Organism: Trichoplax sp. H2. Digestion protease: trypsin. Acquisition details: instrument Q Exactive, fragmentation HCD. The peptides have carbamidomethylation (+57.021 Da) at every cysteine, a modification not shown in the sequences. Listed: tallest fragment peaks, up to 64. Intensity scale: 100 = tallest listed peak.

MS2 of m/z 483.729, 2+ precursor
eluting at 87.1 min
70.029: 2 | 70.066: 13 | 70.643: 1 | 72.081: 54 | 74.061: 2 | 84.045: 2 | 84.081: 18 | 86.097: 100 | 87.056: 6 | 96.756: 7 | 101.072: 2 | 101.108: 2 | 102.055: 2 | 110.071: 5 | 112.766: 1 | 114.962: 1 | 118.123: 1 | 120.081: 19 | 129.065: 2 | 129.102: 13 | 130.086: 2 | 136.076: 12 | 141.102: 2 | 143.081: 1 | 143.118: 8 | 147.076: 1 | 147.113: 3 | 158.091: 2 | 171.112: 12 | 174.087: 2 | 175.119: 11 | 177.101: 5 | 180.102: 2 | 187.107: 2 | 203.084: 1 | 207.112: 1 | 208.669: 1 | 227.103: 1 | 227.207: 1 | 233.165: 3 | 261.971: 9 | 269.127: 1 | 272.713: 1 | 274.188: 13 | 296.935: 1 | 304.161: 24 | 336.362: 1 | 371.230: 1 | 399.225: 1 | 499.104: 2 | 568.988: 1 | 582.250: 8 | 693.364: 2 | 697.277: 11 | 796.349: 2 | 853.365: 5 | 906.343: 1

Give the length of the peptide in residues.
8 amino acid residues.

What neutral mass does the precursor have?
965.443 Da, the result of (m/z minus 1.00728) times 2.

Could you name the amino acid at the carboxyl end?
Residue: arginine (R).

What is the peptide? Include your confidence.
#1 LGVDYDER 0.99

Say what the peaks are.
- imm V, 72.081
- imm E-H2O, 84.045
- imm L/I, 86.097
- imm E, 102.055
- imm Y, 136.076
- a2+, 143.118
- y1-NH3+, 158.091
- b2+, 171.112
- y1+, 175.119
- y2+, 304.161
- y4+, 582.250
- y5+, 697.277
- y6+, 796.349
- y7+, 853.365

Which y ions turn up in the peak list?
y1, y2, y4, y5, y6 and y7.

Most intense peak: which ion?
The ion observed at m/z 86.097 is imm L/I. It represents the immonium ion of leucine or isoleucine.

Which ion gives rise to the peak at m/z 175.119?
Identity of m/z 175.119: y1+ - the last residue (R), charge 1+.